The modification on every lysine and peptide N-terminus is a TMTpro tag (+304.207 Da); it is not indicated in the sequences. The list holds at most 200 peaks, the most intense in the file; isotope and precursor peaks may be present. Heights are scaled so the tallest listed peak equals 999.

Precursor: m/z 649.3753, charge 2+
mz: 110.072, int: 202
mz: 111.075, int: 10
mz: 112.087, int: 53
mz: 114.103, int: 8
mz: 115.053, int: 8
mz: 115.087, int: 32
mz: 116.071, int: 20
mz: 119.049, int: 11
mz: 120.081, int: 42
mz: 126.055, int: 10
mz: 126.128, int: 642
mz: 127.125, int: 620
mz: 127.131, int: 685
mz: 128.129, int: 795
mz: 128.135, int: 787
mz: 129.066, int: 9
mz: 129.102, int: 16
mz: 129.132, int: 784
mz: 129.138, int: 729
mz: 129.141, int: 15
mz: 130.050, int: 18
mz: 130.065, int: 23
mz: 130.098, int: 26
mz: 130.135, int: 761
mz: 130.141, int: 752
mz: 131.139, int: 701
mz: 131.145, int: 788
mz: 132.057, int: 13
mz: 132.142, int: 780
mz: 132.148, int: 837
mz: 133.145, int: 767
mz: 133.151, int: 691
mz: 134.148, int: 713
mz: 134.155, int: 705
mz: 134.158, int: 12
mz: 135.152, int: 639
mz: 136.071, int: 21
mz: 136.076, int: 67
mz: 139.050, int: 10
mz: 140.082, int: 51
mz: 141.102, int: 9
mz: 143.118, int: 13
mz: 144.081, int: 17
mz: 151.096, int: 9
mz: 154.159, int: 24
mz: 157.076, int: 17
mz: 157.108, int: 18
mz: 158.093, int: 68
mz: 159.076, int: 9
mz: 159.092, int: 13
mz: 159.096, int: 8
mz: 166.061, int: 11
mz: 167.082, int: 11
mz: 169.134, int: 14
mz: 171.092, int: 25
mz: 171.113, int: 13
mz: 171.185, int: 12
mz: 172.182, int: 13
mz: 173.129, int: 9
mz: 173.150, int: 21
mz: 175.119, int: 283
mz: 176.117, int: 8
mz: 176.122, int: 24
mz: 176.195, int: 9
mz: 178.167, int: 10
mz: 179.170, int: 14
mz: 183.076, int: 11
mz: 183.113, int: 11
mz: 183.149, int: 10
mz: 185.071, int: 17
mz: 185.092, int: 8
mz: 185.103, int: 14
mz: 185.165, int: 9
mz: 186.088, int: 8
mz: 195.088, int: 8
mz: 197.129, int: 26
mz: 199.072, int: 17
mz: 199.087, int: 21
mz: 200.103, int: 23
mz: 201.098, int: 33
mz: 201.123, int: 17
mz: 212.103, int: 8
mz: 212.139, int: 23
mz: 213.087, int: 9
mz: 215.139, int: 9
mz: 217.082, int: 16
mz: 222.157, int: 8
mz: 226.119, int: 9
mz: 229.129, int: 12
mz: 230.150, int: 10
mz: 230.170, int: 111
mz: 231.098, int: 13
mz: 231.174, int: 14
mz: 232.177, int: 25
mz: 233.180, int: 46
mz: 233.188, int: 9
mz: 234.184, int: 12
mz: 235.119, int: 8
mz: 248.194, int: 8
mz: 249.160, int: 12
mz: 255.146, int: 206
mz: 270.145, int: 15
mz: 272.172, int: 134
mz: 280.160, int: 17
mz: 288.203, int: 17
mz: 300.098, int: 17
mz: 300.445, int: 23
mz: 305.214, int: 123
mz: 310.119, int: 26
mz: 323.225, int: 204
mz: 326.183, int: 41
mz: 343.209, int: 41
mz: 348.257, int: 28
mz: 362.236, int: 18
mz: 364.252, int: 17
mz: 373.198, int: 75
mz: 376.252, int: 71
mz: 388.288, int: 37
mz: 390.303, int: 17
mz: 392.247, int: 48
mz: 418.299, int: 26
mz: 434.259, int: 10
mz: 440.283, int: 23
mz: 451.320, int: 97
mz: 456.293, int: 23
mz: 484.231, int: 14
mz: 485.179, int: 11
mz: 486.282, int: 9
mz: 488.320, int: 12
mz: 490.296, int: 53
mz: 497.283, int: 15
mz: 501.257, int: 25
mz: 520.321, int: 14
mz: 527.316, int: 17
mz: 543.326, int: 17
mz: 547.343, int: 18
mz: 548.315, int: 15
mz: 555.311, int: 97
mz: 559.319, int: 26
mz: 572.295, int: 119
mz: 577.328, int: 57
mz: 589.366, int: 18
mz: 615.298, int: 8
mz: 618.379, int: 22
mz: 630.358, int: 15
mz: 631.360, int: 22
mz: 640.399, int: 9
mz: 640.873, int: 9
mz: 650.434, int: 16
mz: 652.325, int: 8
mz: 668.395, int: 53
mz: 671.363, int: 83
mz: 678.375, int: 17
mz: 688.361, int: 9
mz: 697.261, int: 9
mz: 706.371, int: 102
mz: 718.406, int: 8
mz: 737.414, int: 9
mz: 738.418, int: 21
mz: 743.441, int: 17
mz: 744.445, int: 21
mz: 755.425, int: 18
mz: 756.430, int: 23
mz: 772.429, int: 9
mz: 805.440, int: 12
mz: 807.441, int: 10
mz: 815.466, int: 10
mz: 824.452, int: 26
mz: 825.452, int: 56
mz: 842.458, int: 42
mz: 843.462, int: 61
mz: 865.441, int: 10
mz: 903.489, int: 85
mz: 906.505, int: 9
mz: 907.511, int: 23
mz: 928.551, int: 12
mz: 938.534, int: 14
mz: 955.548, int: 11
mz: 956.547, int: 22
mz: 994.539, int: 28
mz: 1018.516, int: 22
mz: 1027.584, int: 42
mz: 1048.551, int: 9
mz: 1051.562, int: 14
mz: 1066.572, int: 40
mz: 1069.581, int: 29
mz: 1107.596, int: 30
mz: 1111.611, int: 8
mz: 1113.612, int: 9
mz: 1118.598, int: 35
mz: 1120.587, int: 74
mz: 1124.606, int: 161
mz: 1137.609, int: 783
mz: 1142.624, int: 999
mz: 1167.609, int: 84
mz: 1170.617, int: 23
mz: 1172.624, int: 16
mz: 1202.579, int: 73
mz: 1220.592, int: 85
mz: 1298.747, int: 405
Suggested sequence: SYISSLAPR
ID confidence: almost certain, 99%
Modified residues: only the fixed ones; Calculated mass: 1296.7362 Da; Mass error: -0.1 ppm; Explained intensity: 70%; Bond coverage: 8 of 8; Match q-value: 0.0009; Taxon: Homo sapiens; Measured neutral mass: 1296.736 Da; Residues the ladder does not order: none
Fragment annotation:
imm(R-17): 112.087
tag reporter: 126.128
tag reporter: 127.125
tag reporter: 127.131
tag reporter: 128.129
tag reporter: 128.135
tag reporter: 129.132
tag reporter: 129.138
tag reporter: 129.141
tag reporter: 130.135
tag reporter: 130.141
tag reporter: 131.139
tag reporter: 131.145
tag reporter: 132.142
tag reporter: 132.148
tag reporter: 133.145
tag reporter: 133.151
tag reporter: 134.148
tag reporter: 134.155
tag reporter: 134.158
tag reporter: 135.152
imm(Y): 136.076
y1-18: 157.108
y1-17: 158.093
y1-17+i: 159.096
y1: 175.119
y1+i: 176.122
y2-17: 255.146
y2: 272.172
cleaved tag: 305.214
y3-17: 326.183
y3: 343.209
a1: 364.252
b1: 392.247
y4: 456.293
a2: 527.316
y5: 543.326
b2: 555.311
y6: 630.358
a3: 640.399
b3: 668.395
b4-18: 737.414
y7: 743.441
b4: 755.425
b5-18: 824.452
b5: 842.458
y8: 906.505
b6: 955.548

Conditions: Sample: Homo sapiens. Cleaved with trypsin. Instrument for these spectra: Q Exactive HF-X. Note that fragments of known charge are reported as if singly charged.